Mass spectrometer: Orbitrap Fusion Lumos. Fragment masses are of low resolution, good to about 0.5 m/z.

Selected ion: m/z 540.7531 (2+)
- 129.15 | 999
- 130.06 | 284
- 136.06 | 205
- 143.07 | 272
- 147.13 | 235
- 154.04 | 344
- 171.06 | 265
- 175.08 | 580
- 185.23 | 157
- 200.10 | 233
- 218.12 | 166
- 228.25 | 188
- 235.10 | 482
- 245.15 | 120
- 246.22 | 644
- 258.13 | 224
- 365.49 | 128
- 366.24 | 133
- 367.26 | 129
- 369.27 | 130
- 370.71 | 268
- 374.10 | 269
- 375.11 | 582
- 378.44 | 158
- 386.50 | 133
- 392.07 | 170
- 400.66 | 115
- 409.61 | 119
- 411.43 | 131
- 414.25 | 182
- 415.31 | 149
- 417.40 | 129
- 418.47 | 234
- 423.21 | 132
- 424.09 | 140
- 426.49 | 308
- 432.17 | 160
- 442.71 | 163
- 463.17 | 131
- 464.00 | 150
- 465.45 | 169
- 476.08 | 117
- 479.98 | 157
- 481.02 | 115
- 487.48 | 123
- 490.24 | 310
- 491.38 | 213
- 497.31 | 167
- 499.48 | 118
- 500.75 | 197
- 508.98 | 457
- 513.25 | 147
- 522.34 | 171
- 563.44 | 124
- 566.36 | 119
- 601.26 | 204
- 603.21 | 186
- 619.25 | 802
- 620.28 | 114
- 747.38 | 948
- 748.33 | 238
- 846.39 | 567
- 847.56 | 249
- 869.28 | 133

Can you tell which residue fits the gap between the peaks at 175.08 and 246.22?
The two peaks differ by 71.14; this matches alanine (A), residue mass 71.04.

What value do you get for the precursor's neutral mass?
1079.492 Da, from (m/z − 1.00728) × 2.

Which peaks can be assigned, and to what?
{"175.08": "y1 +R", "246.22": "y2 +A", "375.11": "y3 +E", "490.24": "y4 +D", "619.25": "y5 +E", "747.38": "y6 +K", "846.39": "y7 +V", "497.31": "y8^2+ +M[+15.9949]", "235.10": "b2 +SM[+15.9949]", "601.26": "y5-H2O", "620.28": "y5 13C", "748.33": "y6 13C", "847.56": "y7 13C"}

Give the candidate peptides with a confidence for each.
#1 SM[+15.9949]VKEDEAR - 99%